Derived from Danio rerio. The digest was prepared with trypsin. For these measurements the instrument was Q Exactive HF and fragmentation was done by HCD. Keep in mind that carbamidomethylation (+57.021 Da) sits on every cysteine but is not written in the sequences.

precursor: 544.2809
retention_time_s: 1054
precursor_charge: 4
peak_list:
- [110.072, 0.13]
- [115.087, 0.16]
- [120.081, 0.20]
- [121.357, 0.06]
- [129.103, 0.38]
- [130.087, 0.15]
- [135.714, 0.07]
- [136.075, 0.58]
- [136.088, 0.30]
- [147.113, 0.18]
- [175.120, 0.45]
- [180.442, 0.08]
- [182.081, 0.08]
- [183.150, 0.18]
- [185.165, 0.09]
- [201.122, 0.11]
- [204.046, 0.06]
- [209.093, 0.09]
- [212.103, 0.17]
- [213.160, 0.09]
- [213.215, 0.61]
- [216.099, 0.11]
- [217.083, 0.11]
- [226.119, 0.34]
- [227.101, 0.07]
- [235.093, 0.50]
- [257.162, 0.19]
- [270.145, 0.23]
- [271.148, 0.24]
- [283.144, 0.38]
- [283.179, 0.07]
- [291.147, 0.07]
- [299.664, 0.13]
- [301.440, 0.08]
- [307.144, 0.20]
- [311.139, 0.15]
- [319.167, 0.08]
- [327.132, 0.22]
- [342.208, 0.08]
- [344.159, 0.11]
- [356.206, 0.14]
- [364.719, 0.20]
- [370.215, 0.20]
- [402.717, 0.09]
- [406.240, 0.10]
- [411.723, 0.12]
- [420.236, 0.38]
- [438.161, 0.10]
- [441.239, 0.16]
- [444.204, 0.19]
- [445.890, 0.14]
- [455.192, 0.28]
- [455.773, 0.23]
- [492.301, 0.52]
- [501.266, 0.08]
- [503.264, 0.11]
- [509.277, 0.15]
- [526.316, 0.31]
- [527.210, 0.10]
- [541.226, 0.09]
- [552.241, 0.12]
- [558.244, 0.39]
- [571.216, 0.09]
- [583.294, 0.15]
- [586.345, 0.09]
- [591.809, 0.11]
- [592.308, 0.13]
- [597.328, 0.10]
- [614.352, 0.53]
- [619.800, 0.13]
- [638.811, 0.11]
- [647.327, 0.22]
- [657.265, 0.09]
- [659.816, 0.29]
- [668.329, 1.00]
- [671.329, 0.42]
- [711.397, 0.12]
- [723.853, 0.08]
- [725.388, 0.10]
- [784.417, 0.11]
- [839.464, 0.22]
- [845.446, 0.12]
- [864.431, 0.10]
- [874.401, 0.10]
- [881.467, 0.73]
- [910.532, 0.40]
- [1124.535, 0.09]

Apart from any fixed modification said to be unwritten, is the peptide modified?
Modifications to report: none.

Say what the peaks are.
110.072: imm(H)
129.103: b2(2+)
130.087: y1-17
147.113: y1
212.103: int PN
226.119: int PQ
307.144: y2
327.132: int PND
356.206: b6(2+)
411.723: b7-17(2+)
420.236: b7(2+)
441.239: y7(2+)
444.204: y3
445.890: y11(3+)
455.192: int QPND
501.266: b4
541.226: y4-17
552.241: int PQPND
558.244: y4
583.294: b10(2+)
597.328: b5-17
614.352: b5
619.800: y10(2+)
638.811: b11-17(2+)
647.327: b11(2+)
659.816: y11-17(2+)
668.329: y11(2+)
671.329: y5
711.397: b6
723.853: y12-17(2+)
784.417: y6
839.464: b7
864.431: y7-17
881.467: y7
1124.535: y9

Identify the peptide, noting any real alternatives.
* KKEDLPQPNDQPIINHCK: 99%